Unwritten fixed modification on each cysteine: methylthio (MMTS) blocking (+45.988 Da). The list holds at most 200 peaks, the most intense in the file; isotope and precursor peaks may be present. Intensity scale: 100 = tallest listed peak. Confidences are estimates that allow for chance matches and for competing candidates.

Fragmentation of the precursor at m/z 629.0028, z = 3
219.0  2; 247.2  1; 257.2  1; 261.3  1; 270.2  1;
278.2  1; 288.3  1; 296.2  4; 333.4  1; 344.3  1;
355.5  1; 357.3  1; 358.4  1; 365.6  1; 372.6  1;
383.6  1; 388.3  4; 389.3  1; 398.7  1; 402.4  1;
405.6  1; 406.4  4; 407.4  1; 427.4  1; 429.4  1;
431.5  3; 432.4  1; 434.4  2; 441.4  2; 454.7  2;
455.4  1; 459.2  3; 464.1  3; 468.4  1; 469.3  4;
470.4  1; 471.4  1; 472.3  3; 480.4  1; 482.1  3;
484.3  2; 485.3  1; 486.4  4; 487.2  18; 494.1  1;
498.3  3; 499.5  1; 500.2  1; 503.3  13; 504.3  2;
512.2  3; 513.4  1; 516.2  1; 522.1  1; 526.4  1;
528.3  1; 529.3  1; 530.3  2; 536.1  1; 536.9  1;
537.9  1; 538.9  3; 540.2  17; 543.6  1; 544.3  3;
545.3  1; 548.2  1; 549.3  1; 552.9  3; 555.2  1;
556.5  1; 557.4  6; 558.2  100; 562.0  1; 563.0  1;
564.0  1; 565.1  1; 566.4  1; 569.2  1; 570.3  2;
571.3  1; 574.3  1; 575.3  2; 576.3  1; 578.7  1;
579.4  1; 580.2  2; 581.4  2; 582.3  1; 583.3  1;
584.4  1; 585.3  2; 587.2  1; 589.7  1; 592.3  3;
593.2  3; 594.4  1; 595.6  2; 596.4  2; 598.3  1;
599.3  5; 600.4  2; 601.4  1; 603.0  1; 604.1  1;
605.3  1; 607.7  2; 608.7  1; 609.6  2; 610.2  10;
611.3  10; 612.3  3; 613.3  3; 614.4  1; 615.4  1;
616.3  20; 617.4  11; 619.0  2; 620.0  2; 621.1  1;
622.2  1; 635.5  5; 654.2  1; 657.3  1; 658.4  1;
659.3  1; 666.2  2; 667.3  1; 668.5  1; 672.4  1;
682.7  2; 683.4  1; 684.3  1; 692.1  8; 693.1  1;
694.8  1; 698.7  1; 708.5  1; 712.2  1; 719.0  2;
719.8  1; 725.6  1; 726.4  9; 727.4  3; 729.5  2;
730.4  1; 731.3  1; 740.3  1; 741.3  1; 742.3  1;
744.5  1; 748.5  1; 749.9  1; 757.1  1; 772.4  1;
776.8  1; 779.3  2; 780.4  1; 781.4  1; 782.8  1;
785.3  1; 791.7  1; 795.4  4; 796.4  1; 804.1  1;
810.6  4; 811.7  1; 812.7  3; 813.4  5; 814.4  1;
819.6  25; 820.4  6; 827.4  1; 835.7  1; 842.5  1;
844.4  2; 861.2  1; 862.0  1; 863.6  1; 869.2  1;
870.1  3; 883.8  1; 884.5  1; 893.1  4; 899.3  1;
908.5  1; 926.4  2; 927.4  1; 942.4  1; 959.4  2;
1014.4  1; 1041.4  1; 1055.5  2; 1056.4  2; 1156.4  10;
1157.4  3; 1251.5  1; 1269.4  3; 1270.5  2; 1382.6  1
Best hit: [Acetyl]-VDKIDLSLDDIINQNK
Match confidence: 99%
Also possible: none
Modifications: acetylation on the N-terminus
Theoretical neutral mass: 1883.9840 Da
Mass error: +1.4 ppm
Explained intensity: 21%
Bond coverage: 9 of 15
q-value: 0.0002
Precursor neutral mass: 1883.987 Da
Stretches of unproven order: V1-I4, N13-N15
Explained peaks:
503.3: y4+
616.3: y5+
729.5: y6+
959.4: y8+
580.2: y10++
498.3: b4+
613.3: b5+
726.4: b6+
813.4: b7+
926.4: b8+
1156.4: b10+
635.5: b11++
692.1: b12++
870.1: b15++
599.3: y5-NH3+
795.4: b7-H2O+
499.5: b4+ M+1
504.3: y4+ M+1
600.4: y5-NH3+ M+1
614.4: b5+ M+1
727.4: b6+ M+1
730.4: y6+ M+1
796.4: b7-H2O+ M+1
814.4: b7+ M+1
927.4: b8+ M+1
1157.4: b10+ M+1

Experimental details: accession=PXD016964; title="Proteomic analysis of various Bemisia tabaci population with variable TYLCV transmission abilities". Derived from Bemisia tabaci. Sample conditions: material: whole adult insects; medium: cotton seedlings. Digestion: trypsin. Data were collected on LTQ Orbitrap Velos. Fragments were measured at unit resolution, so match them within 0.5 m/z.